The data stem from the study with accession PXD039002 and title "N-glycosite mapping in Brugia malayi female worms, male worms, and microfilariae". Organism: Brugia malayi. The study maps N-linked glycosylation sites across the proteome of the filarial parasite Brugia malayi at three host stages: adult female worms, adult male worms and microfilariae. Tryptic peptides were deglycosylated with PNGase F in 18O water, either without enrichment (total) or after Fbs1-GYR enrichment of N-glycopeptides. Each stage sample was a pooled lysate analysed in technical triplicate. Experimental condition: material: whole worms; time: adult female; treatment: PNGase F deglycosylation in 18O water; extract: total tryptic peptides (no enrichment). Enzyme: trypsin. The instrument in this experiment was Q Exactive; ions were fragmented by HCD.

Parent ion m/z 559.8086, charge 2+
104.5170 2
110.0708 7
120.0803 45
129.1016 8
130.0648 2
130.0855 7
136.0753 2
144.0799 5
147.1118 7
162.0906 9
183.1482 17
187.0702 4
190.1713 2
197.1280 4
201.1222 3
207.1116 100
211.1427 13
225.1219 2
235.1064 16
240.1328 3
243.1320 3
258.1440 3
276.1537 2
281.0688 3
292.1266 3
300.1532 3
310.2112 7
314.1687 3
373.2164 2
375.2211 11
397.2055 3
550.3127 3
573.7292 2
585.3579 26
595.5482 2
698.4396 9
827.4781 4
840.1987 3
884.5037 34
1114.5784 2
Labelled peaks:
- 120.0803: Imm-F
- 129.1016: y1-H2O+
- 130.0855: y1-NH3+
- 147.1118: y1+
- 183.1482: LP-CO internal
- 187.0702: GE internal
- 207.1116: a2+
- 211.1427: LP internal
- 225.1219: EL-H2O internal
- 235.1064: b2+
- 243.1320: EL internal
- 258.1440: y2-H2O+
- 276.1537: y2+
- 292.1266: b3+
- 300.1532: GEL internal
- 310.2112: PIV internal
- 375.2211: y3+
- 397.2055: GELP internal
- 585.3579: y5+
- 698.4396: y6+
- 827.4781: y7+
- 884.5037: y8+
Interpretation: SFGELPIVEK - 0.99
Modifications: none | Bonds covered: 7 of 9 | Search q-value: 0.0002 | From protein: Coatomer subunit beta (Bma-copb-1, A0A1P6BLV5) | Residues: 482-491 | Residues the ladder does not order: S1-F2, P6-I7